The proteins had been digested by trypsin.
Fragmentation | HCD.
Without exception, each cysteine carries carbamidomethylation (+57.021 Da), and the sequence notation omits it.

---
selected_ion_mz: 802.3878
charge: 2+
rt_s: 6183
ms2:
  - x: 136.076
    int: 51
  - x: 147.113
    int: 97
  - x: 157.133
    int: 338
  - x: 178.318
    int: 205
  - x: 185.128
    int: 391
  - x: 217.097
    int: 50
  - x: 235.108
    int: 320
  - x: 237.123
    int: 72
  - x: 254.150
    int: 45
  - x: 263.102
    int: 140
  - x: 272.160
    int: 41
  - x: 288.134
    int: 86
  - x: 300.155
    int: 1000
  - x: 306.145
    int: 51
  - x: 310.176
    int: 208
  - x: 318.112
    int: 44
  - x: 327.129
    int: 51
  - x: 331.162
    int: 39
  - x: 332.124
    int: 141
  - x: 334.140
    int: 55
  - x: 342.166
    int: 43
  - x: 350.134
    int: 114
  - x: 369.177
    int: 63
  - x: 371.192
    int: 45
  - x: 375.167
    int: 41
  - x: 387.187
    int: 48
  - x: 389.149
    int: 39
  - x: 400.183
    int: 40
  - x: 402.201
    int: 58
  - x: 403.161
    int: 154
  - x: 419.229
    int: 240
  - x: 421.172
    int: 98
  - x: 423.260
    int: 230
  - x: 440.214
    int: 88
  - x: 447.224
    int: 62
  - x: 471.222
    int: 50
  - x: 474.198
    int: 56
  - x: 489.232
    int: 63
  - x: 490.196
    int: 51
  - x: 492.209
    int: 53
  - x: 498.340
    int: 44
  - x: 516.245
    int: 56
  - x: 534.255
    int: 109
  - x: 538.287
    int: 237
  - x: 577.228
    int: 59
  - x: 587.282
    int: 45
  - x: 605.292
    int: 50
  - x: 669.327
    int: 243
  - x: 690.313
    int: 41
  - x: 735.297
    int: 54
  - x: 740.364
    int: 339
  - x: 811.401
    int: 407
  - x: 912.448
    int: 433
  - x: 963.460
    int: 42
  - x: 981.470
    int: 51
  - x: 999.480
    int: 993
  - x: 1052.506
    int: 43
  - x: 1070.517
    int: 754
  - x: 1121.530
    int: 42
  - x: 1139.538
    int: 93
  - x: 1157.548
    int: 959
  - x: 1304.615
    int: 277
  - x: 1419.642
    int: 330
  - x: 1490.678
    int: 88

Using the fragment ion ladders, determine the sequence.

Precursor m/z = 802.3878, charge = 2+, neutral mass = 1602.761 Da.

y fragments, read from the C-terminus, starting with one water and one proton (19.018):
y1 147.113: +128.095 = K
y2 310.176: +163.063 = Y
y3 423.260: +113.084 = L/I
y4 538.287: +115.027 = D
y5 669.327: +131.040 = M
y6 740.364: +71.037 = A
y7 811.401: +71.037 = A
y8 912.448: +101.047 = T
y9 999.480: +87.032 = S
y10 1070.517: +71.037 = A
y11 1157.548: +87.031 = S
y12 1304.615: +147.067 = F
y13 1419.642: +115.027 = D
y14 1490.678: +71.036 = A
How far from the last y ion to MH+? 113.09 = L/I

b-ion ladder, read starting at the N-terminus, from a single proton (1.007):
b2 185.128: +184.121 = a gap that could be A + L/I
b3 300.155: +115.027 = D
b4 447.224: +147.069 = F
b5 534.255: +87.031 = S
b6 605.292: +71.037 = A

Matched peptide: LADFSASTAAMDLYK. Calculated mass: 1602.760 Da. The mass differences alone cannot distinguish L from I.

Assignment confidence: very high, 99%
Peak annotations: 136.08 = Imm-Y, 147.11 = y1, 157.13 = a2, 185.13 = b2, 217.10 = FS-H2O internal, 235.11 = FS internal, 263.10 = DF internal, 272.16 = a3, 288.13 = FSA-H2O internal, 300.16 = b3, 306.15 = FSA internal, 310.18 = y2, 318.11 = AMD internal, 331.16 = ASTA internal, 332.12 = DFS-H2O internal, 334.14 = ADF internal, 350.13 = DFS internal, 375.17 = TAAM internal, 389.15 = AAMD internal, 419.23 = a4, 421.17 = ADFS internal, 423.26 = y3, 447.22 = b4, 516.25 = b5-H2O, 534.26 = b5, 538.29 = y4, 587.28 = b6-H2O, 605.29 = b6, 669.33 = y5, 740.36 = y6, 811.40 = y7, 912.45 = y8, 981.47 = y9-H2O, 999.48 = y9, 1052.51 = y10-H2O, 1070.52 = y10, 1139.54 = y11-H2O, 1157.55 = y11, 1304.62 = y12, 1419.64 = y13, 1490.68 = y14